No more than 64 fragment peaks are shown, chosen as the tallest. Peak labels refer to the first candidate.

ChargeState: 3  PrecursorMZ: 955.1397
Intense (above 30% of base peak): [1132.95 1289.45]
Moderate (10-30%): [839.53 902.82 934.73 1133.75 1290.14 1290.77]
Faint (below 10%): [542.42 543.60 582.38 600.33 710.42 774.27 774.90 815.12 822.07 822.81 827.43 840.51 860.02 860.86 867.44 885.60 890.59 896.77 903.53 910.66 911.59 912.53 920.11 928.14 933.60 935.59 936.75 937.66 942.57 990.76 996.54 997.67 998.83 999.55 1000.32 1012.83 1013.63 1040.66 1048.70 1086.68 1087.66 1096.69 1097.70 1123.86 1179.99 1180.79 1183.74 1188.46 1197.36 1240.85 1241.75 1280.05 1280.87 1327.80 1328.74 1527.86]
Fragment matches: {"y5": 542.42, "y8 +PAE": 839.53, "y9 +A": 910.66, "y11 +GE": 1096.69, "y12 +S": 1183.74, "y14 +SG": 1327.80, "y16 +EA": 1527.86, "y20²⁺": 934.73, "y22²⁺ +VE": 1048.70, "y24²⁺ +PA": 1132.95, "y27²⁺ +PSE": 1289.45, "y28³⁺ +K": 902.82, "b6": 600.33, "b9 +PAV": 867.44, "b10 +E": 996.54, "b12 +PS": 1180.79, "b6-H2O": 582.38, "y26²⁺ or y13": 1240.85, "y8 isotope": 840.51, "y9 isotope": 911.59, "b10 isotope": 997.67, "y11 isotope": 1097.70, "y14 isotope": 1328.74}
Plausible peptides:
1) SAKPSEPAVEPSGVEASGSGEAPAEAAKPR (0.99)
Mods: none | Molecular formula: C120H195N35O46 | Calculated mass: 2862.3995 Da | Mass error: -0.8 ppm | Intensity explained: 59% | Bond coverage: 14 of 29 | Organism: Chlamydomonas reinhardtii | Order not shown by the fragments: S1-A2, P4-E6, P7-A8, P11-S12, G13-V14, E15-A16, S17-G18, G20-E21, P23-E25, A26-R30

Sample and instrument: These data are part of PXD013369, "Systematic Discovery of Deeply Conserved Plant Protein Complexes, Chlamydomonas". Sample from Chlamydomonas reinhardtii. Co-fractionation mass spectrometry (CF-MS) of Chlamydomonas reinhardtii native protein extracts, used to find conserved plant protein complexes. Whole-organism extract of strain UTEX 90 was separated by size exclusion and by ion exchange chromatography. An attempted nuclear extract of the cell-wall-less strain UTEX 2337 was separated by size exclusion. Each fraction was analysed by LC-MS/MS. Sample details: run type: fraction series; strain: UTEX 2337 (cell wall-less); material: whole cells; extract: nuclear extract (CelLytic PN kit); method: size exclusion fractionation (BioSep-SEC-s4000), Orbitrap Fusion; fraction: 27. The enzyme used for digestion was trypsin. MS2 resolution: low (0.5 m/z tolerance).